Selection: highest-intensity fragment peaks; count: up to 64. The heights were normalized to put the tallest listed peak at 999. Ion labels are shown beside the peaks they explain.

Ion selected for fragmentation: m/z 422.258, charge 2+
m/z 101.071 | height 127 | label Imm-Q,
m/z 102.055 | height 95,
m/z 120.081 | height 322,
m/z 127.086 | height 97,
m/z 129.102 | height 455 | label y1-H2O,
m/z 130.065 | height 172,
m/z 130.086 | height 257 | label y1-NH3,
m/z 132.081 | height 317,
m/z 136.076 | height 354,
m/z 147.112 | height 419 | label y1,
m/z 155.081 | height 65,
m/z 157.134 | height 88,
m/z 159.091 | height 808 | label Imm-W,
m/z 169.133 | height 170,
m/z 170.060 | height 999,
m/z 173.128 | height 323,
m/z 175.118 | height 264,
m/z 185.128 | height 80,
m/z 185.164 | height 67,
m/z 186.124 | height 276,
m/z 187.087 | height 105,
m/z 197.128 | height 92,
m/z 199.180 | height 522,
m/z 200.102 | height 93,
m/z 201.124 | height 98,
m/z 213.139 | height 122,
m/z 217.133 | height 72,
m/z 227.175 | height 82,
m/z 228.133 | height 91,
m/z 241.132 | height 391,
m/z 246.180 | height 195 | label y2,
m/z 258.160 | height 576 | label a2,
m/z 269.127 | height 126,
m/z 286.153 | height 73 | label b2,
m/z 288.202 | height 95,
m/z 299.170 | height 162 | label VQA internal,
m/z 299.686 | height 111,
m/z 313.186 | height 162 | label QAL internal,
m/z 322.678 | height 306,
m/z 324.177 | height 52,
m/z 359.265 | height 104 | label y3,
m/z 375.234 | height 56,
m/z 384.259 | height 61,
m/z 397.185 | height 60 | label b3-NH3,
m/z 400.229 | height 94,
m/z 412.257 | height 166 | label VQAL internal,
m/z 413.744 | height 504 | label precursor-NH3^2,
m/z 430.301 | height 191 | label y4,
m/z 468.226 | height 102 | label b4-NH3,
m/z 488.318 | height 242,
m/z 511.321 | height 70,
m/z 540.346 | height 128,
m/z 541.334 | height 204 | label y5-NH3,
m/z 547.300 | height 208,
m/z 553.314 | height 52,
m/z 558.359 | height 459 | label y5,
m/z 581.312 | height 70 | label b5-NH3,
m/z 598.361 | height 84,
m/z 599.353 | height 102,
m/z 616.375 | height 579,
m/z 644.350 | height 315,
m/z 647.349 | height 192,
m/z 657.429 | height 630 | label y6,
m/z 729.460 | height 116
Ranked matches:
1. WVQALVK, probability 0.99
Mods: none | Formula: C41H66N10O9 | Explained intensity: 41% | Backbone bonds with an ion: 6 of 6 | Measured neutral mass: 842.501 Da | Order taken from the database: none

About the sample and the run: The sample originates from Marchantia polymorpha. Sample details: run type: fraction series; material: thallus with rhizoids; pooled conditions: Tak-1, Tak-2, Mpfer-1, Mpmri-1; extract: strong cation exchange fractionation; fraction: SCX fraction 8. Protein cleavage by trypsin. Recorded with HCD fragmentation (instrument: Q Exactive Plus).